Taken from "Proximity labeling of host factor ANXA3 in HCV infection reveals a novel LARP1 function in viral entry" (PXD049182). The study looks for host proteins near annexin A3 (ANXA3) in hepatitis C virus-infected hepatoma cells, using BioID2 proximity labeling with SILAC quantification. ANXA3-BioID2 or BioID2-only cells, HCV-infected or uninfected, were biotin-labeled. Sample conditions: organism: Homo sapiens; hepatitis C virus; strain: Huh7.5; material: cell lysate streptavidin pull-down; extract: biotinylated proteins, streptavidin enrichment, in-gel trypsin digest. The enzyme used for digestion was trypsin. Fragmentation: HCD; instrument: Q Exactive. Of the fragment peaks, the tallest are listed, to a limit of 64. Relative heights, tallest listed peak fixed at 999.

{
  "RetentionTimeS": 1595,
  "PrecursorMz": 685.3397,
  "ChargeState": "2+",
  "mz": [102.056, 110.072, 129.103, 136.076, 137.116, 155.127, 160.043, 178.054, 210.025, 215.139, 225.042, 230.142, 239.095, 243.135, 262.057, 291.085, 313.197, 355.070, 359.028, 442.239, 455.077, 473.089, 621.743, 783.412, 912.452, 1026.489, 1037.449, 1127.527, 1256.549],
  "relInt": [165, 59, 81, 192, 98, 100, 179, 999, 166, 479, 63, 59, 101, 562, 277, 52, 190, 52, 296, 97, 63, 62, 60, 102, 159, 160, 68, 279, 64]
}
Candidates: {"IETNENNLESAK[Label:13C(6)15N(2)]": "99%"}
Modifications: a heavy SILAC label on K12
Error: +2.6 ppm
Cleavages seen: 7 of 11
Observed mass: 1368.665 Da
Order not fixed by the main ion series: I1-E2, N6-L8, S10-A11
Fragment annotation:
102.056 Imm-E
137.116 y1-18
155.127 y1
215.139 a2
243.135 b2
313.197 y3
442.239 y4
783.412 y7
912.452 y8
1026.489 y9